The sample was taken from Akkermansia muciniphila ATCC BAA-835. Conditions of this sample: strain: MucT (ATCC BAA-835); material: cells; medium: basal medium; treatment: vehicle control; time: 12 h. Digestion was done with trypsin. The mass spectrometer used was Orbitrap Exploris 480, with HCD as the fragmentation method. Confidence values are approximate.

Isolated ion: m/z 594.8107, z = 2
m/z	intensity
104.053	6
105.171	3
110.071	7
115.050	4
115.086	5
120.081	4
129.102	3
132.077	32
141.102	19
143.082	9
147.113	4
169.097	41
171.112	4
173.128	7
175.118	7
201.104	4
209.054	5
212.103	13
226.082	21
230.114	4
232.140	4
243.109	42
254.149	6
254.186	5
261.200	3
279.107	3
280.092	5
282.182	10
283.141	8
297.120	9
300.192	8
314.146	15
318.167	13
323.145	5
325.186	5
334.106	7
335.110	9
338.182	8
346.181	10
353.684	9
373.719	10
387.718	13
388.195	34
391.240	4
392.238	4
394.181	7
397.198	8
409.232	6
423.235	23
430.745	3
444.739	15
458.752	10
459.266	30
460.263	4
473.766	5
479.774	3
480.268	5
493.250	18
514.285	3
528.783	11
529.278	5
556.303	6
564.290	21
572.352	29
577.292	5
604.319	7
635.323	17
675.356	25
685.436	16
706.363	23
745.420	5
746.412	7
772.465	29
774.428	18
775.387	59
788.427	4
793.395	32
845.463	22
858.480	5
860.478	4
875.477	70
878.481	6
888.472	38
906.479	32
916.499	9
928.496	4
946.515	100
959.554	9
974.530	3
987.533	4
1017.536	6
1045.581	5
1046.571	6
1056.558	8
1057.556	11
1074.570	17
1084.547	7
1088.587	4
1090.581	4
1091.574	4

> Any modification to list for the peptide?
None.

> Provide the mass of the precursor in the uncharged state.
Evaluating 2 × (m/z − 1.00728) gives 1187.607 Da.

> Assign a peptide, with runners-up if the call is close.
{"NQACSLILNGR": 0.99}

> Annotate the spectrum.
m/z 175.118: y1
m/z 226.082: b2-NH3
m/z 232.140: y2
m/z 243.109: b2
m/z 297.120: b3-NH3
m/z 314.146: b3
m/z 346.181: y3
m/z 459.266: y4
m/z 473.766: y9++
m/z 528.783: y10-H2O++
m/z 529.278: y10-NH3++
m/z 572.352: y5
m/z 685.436: y6
m/z 772.465: y7
m/z 875.477: y8
m/z 928.496: y9-H2O
m/z 946.515: y9
m/z 1056.558: y10-H2O
m/z 1057.556: y10-NH3
m/z 1074.570: y10

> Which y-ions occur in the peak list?
y1, y2, y3, y4, y5, y6, y7, y8, y9 and y10.